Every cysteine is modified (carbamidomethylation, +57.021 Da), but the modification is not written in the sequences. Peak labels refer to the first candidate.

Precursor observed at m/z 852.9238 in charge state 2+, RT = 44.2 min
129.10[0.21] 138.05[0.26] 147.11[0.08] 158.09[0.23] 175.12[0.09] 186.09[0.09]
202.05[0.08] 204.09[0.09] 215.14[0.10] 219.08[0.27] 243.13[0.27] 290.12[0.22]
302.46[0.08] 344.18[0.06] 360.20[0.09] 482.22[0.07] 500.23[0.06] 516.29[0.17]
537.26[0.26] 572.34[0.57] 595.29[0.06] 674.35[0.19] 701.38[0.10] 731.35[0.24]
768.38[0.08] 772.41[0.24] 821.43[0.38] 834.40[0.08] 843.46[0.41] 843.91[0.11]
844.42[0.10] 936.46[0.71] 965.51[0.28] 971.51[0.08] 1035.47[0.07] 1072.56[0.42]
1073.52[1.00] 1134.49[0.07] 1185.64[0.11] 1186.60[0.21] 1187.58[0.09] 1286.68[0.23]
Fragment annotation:
y1 +K 147.11
y5 572.34
y6 +E 701.38
y7 +A 772.41
y8 +A 843.46
y9 +Q 971.51
y10 +T 1072.56
y11 +L 1185.64
y12 +T 1286.68
b2 +AM[Oxidation] 219.08
b3 +A 290.12
y1-H2O 129.10
p-H2O++ 843.91
p-NH3++ 844.42
Proposed sequence: AM[Oxidation]AETLTQAAEPTNLK - secure
PTMs: oxidation on M2
Monoisotopic mass: 1703.8400 Da
Mass error: -4.1 ppm
Share of listed intensity explained: 37%
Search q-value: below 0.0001
Protein: Ubiquitin carboxyl-terminal hydrolase MINDY (100121364, A0A7M7G6Z6)
Protein positions: 88-103
Taxon: Nasonia vitripennis
Stretches of unproven order: A1-M2, P12-L15
Likely interfering peptide: LETSSIHDFSAGVANR [z=2] - y1 175.12, b2 243.13, b3 344.18, y3 360.20, y5 516.29, y7 674.35, y8 821.43

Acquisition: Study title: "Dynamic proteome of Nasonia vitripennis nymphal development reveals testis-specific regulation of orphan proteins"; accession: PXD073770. Taxonomy: Nasonia vitripennis. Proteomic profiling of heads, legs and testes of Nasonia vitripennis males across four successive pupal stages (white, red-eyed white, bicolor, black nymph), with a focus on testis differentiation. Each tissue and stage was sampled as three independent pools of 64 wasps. The digesting enzyme was trypsin. Instrument | Q Exactive HF.